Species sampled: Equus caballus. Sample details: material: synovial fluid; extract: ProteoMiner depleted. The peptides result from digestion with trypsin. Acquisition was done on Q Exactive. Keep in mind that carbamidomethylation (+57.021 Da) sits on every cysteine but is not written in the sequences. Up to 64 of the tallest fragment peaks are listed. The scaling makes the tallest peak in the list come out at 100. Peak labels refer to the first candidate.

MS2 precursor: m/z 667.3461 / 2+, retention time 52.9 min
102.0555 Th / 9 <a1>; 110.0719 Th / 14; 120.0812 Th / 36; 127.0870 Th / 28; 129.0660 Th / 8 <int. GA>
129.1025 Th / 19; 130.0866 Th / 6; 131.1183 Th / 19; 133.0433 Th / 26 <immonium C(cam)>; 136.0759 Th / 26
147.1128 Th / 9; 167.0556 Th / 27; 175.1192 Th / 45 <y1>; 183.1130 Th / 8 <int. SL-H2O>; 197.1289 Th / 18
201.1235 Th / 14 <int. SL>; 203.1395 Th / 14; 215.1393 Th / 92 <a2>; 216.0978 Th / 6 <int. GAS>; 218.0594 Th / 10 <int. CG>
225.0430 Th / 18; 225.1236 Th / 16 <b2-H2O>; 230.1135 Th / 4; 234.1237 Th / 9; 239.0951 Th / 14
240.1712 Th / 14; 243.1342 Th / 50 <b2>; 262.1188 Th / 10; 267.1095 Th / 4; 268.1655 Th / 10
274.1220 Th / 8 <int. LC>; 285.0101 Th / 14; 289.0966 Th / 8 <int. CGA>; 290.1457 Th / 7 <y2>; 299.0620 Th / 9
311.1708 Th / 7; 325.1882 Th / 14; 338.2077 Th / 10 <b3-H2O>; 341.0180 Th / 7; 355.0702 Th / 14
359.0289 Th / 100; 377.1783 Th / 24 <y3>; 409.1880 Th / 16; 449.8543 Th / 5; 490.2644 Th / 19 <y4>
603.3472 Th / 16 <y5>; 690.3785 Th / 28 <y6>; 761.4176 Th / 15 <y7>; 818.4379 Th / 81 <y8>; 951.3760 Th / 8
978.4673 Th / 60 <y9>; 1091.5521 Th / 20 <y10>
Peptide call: ELLCGASLISDR
Estimated probability: 99%
Elemental formula: C55H96N16O20S
Matched intensity: 54%
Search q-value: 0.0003
Order taken from the database: E1-L2